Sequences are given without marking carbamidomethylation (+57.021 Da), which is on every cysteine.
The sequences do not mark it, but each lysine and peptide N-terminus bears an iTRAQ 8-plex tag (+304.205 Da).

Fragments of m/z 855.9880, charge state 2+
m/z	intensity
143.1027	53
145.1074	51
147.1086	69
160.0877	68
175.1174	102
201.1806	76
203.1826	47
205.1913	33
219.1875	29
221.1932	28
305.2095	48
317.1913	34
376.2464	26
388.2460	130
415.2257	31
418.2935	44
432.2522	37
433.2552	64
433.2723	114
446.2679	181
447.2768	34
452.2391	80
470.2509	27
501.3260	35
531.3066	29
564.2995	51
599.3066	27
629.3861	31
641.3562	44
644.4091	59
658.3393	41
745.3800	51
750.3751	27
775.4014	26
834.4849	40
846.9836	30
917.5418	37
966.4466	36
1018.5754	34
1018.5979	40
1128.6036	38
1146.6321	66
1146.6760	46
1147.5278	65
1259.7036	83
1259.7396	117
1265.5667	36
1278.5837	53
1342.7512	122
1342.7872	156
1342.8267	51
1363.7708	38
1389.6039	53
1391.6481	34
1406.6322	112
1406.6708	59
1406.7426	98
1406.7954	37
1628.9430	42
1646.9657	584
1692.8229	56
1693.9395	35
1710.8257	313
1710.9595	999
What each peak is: {"175.1174": "y1 +R", "432.2522": "y4 +SGL", "644.4091": "y6 +LV", "917.5418": "y9 +SSV", "1018.5979": "y10 +T", "1146.6321": "y11 +Q", "1259.7396": "y12 +L", "452.2391": "b1 +M(ox)", "415.2257": "y4-NH3", "629.3861": "b3-CH4SO", "1406.7426": "b11-NH3", "846.9836": "prec-H2O^2", "1710.9595": "prec", "305.2095": "cleaved tag"}
Suggested sequence: M(ox)LQTSSVLVSGLR
Assignment confidence: 0.90
Alternative assignments: none
Precursor mass error: -2.2 ppm; Bond coverage: 7 of 12; From protein: Ubiquitin-like modifier-activating enzyme 1 (Uba1, Q02053); Protein positions: 69-81; Taxon: Mus musculus; Neutral mass: 1709.961 Da

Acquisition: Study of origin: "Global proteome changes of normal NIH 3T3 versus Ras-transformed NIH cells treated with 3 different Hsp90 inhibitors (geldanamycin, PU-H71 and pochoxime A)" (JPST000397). The sample material stems from Mus musculus. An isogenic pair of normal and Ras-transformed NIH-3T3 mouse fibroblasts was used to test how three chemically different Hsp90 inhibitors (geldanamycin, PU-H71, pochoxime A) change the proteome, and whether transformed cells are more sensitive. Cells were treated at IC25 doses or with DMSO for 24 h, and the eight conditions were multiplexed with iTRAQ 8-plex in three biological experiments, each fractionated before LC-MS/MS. Cell pellets after 24 h inhibitor or DMSO treatment; tryptic digestion, iTRAQ 8-plex labelling, peptide fractionation, LC-MS/MS on TripleTOF 5600, quantification with ProteinPilot. Experimental condition: material: cultured fibroblast cells; time: 24 h treatment; medium: DMEM with 10% fetal bovine serum; mixed in run: normal NIH-3T3 and Ras-transformed NIH-3T3 cells treated with vehicle (DMSO), geldanamycin, PU-H71 or pochoxime A. The proteins were cleaved with trypsin. The measurements were made on TripleTOF 5600.